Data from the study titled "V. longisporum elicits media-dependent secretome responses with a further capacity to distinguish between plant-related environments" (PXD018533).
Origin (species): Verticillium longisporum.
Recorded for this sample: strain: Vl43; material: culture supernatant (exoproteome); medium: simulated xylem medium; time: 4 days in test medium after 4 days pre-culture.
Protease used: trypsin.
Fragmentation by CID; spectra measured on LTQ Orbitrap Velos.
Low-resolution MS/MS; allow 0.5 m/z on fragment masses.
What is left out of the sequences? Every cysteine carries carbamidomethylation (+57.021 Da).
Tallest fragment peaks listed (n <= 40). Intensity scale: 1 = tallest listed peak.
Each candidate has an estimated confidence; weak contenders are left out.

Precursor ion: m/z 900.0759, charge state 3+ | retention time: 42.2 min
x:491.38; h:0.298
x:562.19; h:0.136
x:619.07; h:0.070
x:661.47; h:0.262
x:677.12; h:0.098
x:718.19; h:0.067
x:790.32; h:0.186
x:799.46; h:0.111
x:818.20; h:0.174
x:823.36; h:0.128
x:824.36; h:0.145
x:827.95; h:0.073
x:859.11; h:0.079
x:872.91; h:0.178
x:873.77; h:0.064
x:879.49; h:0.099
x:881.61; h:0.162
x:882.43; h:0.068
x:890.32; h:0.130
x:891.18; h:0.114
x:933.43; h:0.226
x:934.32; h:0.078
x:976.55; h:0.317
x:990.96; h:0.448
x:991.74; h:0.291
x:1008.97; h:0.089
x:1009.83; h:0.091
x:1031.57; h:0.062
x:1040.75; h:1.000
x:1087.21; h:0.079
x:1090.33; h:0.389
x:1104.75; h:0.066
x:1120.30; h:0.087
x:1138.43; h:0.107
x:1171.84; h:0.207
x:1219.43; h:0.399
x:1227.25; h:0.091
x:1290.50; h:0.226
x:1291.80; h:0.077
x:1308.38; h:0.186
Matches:
1) IDQYVVDSNM[Oxidation]M[Oxidation]WGGLSTYDTSKR - 90%
Formula: C115H176N30O41S2 | Error: +0.3 ppm | Matched intensity: 41% | Cleavages seen: 7 of 22 | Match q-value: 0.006 | Neutral mass: 2697.206 Da | Residues whose order the peaks leave open: I1-Q3, N9-D19, T20-R23
Peak annotations: y4+ = 491.38, b5+ = 619.07, b6+ = 718.19, y15++ = 890.32, y16++ = 933.43, y17++ = 990.96, y18-H2O++ = 1031.57, y18++ = 1040.75, y19++ = 1090.33, b19++ = 1104.75, y20++ = 1171.84